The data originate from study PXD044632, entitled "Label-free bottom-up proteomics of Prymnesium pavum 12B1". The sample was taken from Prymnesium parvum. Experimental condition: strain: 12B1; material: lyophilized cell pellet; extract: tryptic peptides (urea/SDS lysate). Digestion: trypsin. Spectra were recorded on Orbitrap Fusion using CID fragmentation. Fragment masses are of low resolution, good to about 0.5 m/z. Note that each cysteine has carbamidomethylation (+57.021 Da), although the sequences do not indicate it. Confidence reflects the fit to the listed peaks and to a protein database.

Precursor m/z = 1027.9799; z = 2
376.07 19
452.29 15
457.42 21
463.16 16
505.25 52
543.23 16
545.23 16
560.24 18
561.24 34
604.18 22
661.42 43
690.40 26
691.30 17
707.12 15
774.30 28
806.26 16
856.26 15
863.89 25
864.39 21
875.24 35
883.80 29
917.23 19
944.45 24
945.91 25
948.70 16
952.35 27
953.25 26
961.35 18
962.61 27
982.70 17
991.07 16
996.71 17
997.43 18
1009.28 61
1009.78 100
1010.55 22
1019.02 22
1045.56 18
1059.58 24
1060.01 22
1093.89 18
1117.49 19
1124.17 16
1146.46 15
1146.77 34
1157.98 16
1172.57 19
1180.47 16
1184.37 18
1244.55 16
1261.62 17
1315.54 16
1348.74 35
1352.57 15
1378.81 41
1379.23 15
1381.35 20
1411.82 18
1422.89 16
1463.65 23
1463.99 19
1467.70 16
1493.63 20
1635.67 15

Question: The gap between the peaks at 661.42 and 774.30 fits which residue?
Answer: Measured gap 112.88 versus residue mass 113.08: a match to leucine or isoleucine (L/I).

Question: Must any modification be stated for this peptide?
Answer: No.

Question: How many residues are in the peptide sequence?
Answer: 20 residues.

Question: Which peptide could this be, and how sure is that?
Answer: FGEEEDTTSDGLLGVGMLGK (99%)

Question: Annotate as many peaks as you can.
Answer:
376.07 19 n/a
452.29 15 n/a
457.42 21 n/a
463.16 16 b4+
505.25 52 y5+
543.23 16 n/a
545.23 16 n/a
560.24 18 n/a
561.24 34 n/a
604.18 22 y6+
661.42 43 y7+
690.40 26 n/a
691.30 17 n/a
707.12 15 b6+
774.30 28 y8+
806.26 16 n/a
856.26 15 n/a
863.89 25 n/a
864.39 21 n/a
875.24 35 n/a
883.80 29 n/a
917.23 19 n/a
944.45 24 y10+
945.91 25 n/a
948.70 16 n/a
952.35 27 n/a
953.25 26 n/a
961.35 18 n/a
962.61 27 n/a
982.70 17 n/a
991.07 16 n/a
996.71 17 n/a
997.43 18 n/a
1009.28 61 n/a
1009.78 100 n/a
1010.55 22 n/a
1019.02 22 precursor-H2O++
1045.56 18 n/a
1059.58 24 y11+
1060.01 22 n/a
1093.89 18 n/a
1117.49 19 n/a
1124.17 16 n/a
1146.46 15 n/a
1146.77 34 y12+
1157.98 16 n/a
1172.57 19 n/a
1180.47 16 n/a
1184.37 18 n/a
1244.55 16 n/a
1261.62 17 n/a
1315.54 16 n/a
1348.74 35 y14+
1352.57 15 n/a
1378.81 41 n/a
1379.23 15 n/a
1381.35 20 n/a
1411.82 18 n/a
1422.89 16 n/a
1463.65 23 y15+
1463.99 19 n/a
1467.70 16 n/a
1493.63 20 n/a
1635.67 15 n/a

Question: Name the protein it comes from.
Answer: Nop domain-containing protein (AB1Y20_019106, A0AB34JTI6), residues 372 to 391.

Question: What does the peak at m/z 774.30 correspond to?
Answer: m/z 774.30 is assigned as y8+, that is, the last 8 residues (LGVGMLGK), charge 1+.